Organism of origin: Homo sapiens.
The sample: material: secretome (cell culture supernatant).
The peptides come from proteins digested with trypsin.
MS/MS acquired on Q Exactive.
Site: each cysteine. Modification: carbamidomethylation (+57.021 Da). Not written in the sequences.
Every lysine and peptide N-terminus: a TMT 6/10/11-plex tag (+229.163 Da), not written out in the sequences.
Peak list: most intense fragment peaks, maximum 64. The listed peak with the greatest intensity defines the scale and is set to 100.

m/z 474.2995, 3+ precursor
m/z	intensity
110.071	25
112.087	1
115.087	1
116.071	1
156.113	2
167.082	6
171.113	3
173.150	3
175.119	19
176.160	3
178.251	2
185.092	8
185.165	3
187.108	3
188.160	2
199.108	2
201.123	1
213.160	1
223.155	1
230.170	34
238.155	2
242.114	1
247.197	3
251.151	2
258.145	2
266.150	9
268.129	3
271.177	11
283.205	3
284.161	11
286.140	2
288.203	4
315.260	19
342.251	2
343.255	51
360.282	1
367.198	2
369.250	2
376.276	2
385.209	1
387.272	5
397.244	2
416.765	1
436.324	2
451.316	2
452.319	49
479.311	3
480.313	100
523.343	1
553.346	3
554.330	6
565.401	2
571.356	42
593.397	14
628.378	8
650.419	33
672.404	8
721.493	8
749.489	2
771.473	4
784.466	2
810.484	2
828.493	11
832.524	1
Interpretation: LHLGVTPSVIR
Reliability: 0.99
PTMs: only the fixed ones
Monoisotopic mass: 1419.8765 Da
Precursor error: +0.1 ppm
Intensity explained: 91%
Bond coverage: 9 of 10
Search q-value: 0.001
Source protein: Tripeptidyl-peptidase 1 (TPP1, O14773)
Location: 196-206
Neutral mass: 1419.877 Da
Termini: one end was not made by the enzyme
Residues the ladder does not order: P7-S8
Marked peaks: y1 (175.119), y2 (288.203), y3 (387.272), y5 (571.356), y6 (672.404), y7 (771.473), y8 (828.493), b1 (343.255), b2 (480.313), b3 (593.397), b4 (650.419), b5 (749.489), y2-NH3 (271.177), y5-H2O (553.346), y5-NH3 (554.330), y8-H2O (810.484), b6-H2O (832.524), b6-H2O^2+ (416.765), a1 (315.260), a2 (452.319), a3 (565.401), a5 (721.493), internal PS-H2O (167.082), internal LG (171.113), internal PS (185.092), internal VI-CO (185.165), internal SV (187.108), internal TP (199.108), internal VT (201.123), internal VI (213.160), internal HL-CO (223.155), internal HL (251.151), internal GVT (258.145), internal PSV-H2O (266.150), internal TPS-H2O (268.129), internal PSV (284.161), internal TPS (286.140), internal VTPS (385.209), internal PSVI (397.244), Imm-H (110.071), Imm-R-NH3 (112.087), whole tag (230.170)